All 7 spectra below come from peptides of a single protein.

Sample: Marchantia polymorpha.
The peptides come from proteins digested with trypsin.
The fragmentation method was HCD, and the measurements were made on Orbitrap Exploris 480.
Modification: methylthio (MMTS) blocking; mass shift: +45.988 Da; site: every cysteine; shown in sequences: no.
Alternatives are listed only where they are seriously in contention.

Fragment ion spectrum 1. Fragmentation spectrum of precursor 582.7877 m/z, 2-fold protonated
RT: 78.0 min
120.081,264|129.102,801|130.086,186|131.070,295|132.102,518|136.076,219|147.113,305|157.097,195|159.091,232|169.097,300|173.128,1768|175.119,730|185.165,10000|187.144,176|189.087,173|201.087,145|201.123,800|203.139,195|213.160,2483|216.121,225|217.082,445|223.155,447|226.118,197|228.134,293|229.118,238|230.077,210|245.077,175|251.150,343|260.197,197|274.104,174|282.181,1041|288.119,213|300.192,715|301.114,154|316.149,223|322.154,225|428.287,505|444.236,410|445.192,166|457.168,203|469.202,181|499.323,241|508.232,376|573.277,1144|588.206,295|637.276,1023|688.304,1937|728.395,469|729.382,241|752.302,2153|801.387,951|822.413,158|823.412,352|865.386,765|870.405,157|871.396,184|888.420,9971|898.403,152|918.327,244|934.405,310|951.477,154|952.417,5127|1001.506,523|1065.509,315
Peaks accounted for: {"175.119": "y1 +R", "322.154": "y2 +M[Oxidation]", "508.232": "y3 +W", "637.276": "y4 +E", "752.302": "y5 +D", "865.386": "y6 +I", "952.417": "y7 +S", "1065.509": "y8 +I", "213.160": "b2 +VI", "300.192": "b3 +S", "444.236": "y3-CH4SO", "573.277": "y4-CH4SO", "688.304": "y5-CH4SO", "801.387": "y6-CH4SO", "888.420": "y7-CH4SO", "934.405": "y7-H2O", "1001.506": "y8-CH4SO", "282.181": "b3-H2O", "185.165": "a2", "173.128": "int. IS-CO", "201.123": "int. IS", "217.082": "int. DE-CO", "229.118": "int. ID", "245.077": "int. DE", "316.149": "int. SID", "445.192": "int. SIDE", "159.091": "immonium W"}
Peptide: VISIDEWM[Oxidation]R
Confidence: secure, 99%

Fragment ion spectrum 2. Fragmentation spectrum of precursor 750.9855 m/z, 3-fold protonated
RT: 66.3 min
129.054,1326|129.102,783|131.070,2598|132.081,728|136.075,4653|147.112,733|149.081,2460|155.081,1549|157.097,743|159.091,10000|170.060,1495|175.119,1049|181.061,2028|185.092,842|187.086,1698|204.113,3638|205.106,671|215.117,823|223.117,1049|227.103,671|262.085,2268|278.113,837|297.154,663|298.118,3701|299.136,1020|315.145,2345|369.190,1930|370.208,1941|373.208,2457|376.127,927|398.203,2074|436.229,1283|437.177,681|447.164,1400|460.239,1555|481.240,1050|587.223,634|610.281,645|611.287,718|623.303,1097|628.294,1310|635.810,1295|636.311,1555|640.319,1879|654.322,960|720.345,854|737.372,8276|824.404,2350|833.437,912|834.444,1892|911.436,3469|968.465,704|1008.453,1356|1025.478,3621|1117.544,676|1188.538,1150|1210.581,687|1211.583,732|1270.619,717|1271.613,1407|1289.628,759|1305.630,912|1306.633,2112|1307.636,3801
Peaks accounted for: {"175.119": "y1 +R", "436.229": "y3 +FN", "640.319": "y5 +GF", "737.372": "y6 +P", "369.190": "y6^2", "824.404": "y7 +S", "911.436": "y8 +S", "1025.478": "y9 +N", "1188.538": "y10 +Y", "262.085": "b2 +NM[Oxidation]", "376.127": "b3 +N", "447.164": "b4 +A", "720.345": "y6-NH3", "1008.453": "y9-NH3", "587.223": "b6-H2O", "136.075": "immonium Y"}
Peptide: NM[Oxidation]NASASEQNYNSSPGFFNR
Confidence: secure, 99%

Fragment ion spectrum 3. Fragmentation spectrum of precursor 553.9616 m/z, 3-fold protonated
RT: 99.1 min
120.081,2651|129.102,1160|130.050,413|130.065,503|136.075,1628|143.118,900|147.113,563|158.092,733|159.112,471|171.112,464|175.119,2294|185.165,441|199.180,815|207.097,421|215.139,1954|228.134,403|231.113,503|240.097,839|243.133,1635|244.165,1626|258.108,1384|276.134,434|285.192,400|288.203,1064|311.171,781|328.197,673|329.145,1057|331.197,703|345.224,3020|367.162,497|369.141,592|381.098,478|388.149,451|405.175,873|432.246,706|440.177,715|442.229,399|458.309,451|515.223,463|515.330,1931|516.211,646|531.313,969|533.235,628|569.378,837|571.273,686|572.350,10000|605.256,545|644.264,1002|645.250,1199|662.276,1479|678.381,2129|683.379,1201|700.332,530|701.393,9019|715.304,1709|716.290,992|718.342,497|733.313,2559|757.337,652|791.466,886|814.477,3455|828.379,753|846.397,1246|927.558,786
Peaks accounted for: {"175.119": "y1 +R", "288.203": "y2 +L", "345.224": "y3 +G", "458.309": "y4 +I", "515.330": "y5 +G", "572.350": "y6 +G", "701.393": "y7 +E", "814.477": "y8 +L", "927.558": "y9 +L", "276.134": "b2 +QF", "405.175": "b3 +E", "533.235": "b4 +Q", "662.276": "b5 +E", "733.313": "b6 +A", "846.397": "b7 +L", "158.092": "y1-NH3", "328.197": "y3-NH3", "683.379": "y7-H2O", "388.149": "b3-NH3", "515.223": "b4-H2O", "516.211": "b4-NH3", "644.264": "b5-H2O", "645.250": "b5-NH3", "715.304": "b6-H2O", "716.290": "b6-NH3", "828.379": "b7-H2O", "143.118": "int. GI-CO", "171.112": "int. GI", "215.139": "int. LE-CO", "228.134": "int. GGI", "240.097": "int. EQ-H2O", "243.133": "int. LE", "258.108": "int. EQ", "329.145": "int. QEA", "442.229": "int. QEAL", "120.081": "immonium F"}
Peptide: QFEQEALLEGGIGLR
Confidence: secure, 99%

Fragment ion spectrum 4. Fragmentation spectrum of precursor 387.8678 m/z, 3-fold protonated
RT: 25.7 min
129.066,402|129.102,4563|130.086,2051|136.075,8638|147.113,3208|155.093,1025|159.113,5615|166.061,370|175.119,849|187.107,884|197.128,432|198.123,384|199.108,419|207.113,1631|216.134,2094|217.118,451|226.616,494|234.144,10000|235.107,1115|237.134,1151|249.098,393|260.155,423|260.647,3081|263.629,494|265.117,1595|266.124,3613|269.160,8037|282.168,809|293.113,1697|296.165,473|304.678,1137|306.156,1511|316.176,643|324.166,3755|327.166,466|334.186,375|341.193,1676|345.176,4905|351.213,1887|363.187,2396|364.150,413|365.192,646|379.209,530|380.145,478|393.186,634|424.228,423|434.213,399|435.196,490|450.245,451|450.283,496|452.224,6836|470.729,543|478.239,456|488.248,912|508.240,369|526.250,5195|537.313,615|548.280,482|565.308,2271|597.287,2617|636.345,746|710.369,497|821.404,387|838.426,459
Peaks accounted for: {"147.113": "y1 +K", "234.144": "y2 +S", "363.187": "y3 +E", "526.250": "y4 +Y", "263.629": "y4^2", "597.287": "y5 +A", "710.369": "y6 +I", "838.426": "y7 +Q", "488.248": "y8^2 +H", "187.107": "b2 +SV", "324.166": "b3 +H", "452.224": "b4 +Q", "226.616": "b4^2", "565.308": "b5 +I", "636.345": "b6 +A", "508.240": "b9^2 +YES", "129.102": "y1-H2O", "130.086": "y1-NH3", "216.134": "y2-H2O", "217.118": "y2-NH3", "345.176": "y3-H2O", "821.404": "y7-NH3", "306.156": "b3-H2O", "434.213": "b4-H2O", "435.196": "b4-NH3", "548.280": "b5-NH3", "159.113": "a2", "424.228": "a4", "537.313": "a5", "207.113": "int. AY-CO", "235.107": "int. AY", "237.134": "int. VH", "265.117": "int. YE-CO", "266.124": "int. HQ", "293.113": "int. YE", "364.150": "int. AYE", "365.192": "int. VHQ", "379.209": "int. HQI", "380.145": "int. YES", "450.245": "int. HQIA", "136.075": "immonium Y"}
Peptide: SVHQIAYESK
Confidence: secure, 99%

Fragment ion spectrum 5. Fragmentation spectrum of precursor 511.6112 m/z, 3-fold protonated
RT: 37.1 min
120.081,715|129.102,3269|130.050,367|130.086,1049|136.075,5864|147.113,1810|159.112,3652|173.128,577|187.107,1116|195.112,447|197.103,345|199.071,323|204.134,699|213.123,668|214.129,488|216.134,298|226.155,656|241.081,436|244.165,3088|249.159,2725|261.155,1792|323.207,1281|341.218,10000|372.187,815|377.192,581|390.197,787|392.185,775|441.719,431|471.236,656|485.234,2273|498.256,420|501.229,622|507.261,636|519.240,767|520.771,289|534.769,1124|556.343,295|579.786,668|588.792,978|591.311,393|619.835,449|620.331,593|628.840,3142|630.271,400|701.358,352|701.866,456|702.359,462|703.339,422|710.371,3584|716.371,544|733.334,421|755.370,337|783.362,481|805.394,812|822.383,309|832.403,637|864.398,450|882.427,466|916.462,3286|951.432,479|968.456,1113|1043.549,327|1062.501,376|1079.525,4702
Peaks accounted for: {"147.113": "y1 +K", "244.165": "y2 +P", "341.218": "y3 +P", "556.343": "y5 +SK", "1043.549": "y9", "628.840": "y11^2 +GR", "710.371": "y12^2 +Y", "716.371": "b6", "129.102": "y1-H2O", "130.086": "y1-NH3", "226.155": "y2-H2O", "323.207": "y3-H2O", "619.835": "y11-H2O^2", "620.331": "y11-NH3^2", "249.159": "a2", "195.112": "int. PP", "214.129": "int. GR", "216.134": "int. SK", "377.192": "int. YGR", "703.339": "int. PEFNSK", "120.081": "immonium F", "136.075": "immonium Y"}
Peptide: LYGRPEFNSKPPK
Confidence: secure, 99%
Looks chimeric with: SVSTDKDVHVIAGSEEEGGK (4+), giving b2 187.107, y2 204.134, y3 261.155, y4 390.197, y5 519.240, b7 733.334, b8 832.403

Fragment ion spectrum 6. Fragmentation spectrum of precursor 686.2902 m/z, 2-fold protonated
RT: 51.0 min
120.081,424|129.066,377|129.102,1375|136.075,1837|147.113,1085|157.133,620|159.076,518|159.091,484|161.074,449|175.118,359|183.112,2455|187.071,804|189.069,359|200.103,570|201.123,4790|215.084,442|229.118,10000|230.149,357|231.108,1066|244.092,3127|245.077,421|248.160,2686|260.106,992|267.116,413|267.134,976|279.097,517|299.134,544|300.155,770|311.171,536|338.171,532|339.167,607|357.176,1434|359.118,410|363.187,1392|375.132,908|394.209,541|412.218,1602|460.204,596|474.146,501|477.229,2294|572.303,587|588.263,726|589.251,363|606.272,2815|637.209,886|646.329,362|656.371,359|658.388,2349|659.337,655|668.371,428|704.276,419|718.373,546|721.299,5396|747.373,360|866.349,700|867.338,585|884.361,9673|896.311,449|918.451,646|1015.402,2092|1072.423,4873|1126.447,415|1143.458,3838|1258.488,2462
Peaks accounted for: {"147.113": "y1 +K", "248.160": "y2 +T", "363.187": "y3 +D", "477.229": "y4 +N", "606.272": "y5 +E", "721.299": "y6 +D", "884.361": "y7 +Y", "1015.402": "y8 +M", "1072.423": "y9 +G", "1143.458": "y10 +A", "1258.488": "y11 +D", "229.118": "b2 +LD", "300.155": "b3 +A", "357.176": "b4 +G", "129.102": "y1-H2O", "230.149": "y2-H2O", "460.204": "y4-NH3", "588.263": "y5-H2O", "589.251": "y5-NH3", "704.276": "y6-NH3", "866.349": "y7-H2O", "867.338": "y7-NH3", "339.167": "b4-H2O", "201.123": "a2", "129.066": "int. AG", "159.076": "int. DA-CO", "161.074": "int. GM-CO", "187.071": "int. DA", "189.069": "int. GM", "244.092": "int. EN", "245.077": "int. DE", "260.106": "int. AGM", "279.097": "int. YD", "359.118": "int. DEN", "375.132": "int. DAGM", "474.146": "int. DEND", "136.075": "immonium Y"}
Peptide: LDAGMYDENDTK
Confidence: secure, 99%

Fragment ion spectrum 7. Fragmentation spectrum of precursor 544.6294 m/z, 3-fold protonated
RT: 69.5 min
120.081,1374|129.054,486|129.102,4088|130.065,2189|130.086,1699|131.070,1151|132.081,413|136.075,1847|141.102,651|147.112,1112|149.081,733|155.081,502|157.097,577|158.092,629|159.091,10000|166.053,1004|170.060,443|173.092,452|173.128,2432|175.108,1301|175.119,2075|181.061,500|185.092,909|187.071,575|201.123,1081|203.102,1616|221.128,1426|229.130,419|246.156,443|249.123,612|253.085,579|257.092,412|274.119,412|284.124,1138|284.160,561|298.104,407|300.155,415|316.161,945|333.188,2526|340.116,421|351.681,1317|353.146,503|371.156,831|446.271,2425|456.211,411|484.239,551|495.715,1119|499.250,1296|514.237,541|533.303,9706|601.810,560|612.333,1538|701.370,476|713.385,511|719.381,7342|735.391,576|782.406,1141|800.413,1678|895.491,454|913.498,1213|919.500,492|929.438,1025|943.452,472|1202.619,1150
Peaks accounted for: {"175.119": "y1 +R", "246.156": "y2 +A", "333.188": "y3 +S", "446.271": "y4 +I", "533.303": "y5 +S", "719.381": "y6 +W", "919.500": "y8 +SL", "1202.619": "y11 +PGE", "601.810": "y11^2", "203.102": "b2 +TT", "713.385": "b7", "800.413": "b8 +S", "913.498": "b9 +L", "158.092": "y1-NH3", "229.130": "y2-NH3", "316.161": "y3-NH3", "701.370": "y6-H2O", "351.681": "y6-NH3^2", "185.092": "b2-H2O", "284.160": "b3-H2O", "782.406": "b8-H2O", "895.491": "b9-H2O", "175.108": "a2", "155.081": "int. PG", "173.128": "int. TV-CO", "187.071": "int. GE", "201.123": "int. TV", "274.119": "int. WS", "284.124": "int. PGE", "371.156": "int. PGES", "484.239": "int. PGESL", "159.091": "immonium W"}
Peptide: TTVKPGESLWSISAR
Confidence: secure, 99%

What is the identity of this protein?
LysM domain-containing protein (AXG93_4448s1050, A0A176VD03).